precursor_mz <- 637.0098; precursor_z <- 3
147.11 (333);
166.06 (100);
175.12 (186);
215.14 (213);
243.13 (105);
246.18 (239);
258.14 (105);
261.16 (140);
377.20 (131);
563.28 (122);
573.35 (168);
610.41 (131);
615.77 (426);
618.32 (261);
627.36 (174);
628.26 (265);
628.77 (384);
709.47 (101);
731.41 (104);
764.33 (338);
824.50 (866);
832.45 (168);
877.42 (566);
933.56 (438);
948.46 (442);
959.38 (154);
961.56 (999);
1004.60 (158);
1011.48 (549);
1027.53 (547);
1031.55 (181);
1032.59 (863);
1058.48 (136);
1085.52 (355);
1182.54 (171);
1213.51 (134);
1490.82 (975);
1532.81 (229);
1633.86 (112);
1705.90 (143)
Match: LRQVIVDHALSNGETEK
Probability: 99%
Monoisotopic mass: 1908.0065 Da
Mass error: +0.6 ppm
Explained intensity: 53%
Bond coverage: 9 of 16
Order not shown by the fragments: L1-I5, S11-E14
Fragment annotation: 961.56 (b8) | 824.50 (b7) | 1032.59 (b9) | 877.42 (y8) | 948.46 (y9) | 933.56 (a8) | 1085.52 (y10) | 764.33 (y7) | 147.11 (y1) | 1532.81 (b14) | 1182.54 (y11-H2O) | 573.35 (b10^2+) | 1004.60 (a9) | 377.20 (y3) | 610.41 (b5) | 1633.86 (b15) | 258.14 (y2-H2O) | 709.47 (b6)

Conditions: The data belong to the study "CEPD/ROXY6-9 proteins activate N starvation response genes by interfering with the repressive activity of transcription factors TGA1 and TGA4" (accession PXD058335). The sample under study is from Arabidopsis thaliana. The sample: strain: Col-0; material: root; treatment: biotin 150 µM, 1 h; extract: streptavidin pull-down of biotinylated proteins. Digest: trypsin. Acquisition was done on Q Exactive HF. Multiply charged fragments may be listed at their singly charged m/z, since the data were charge-deconvoluted.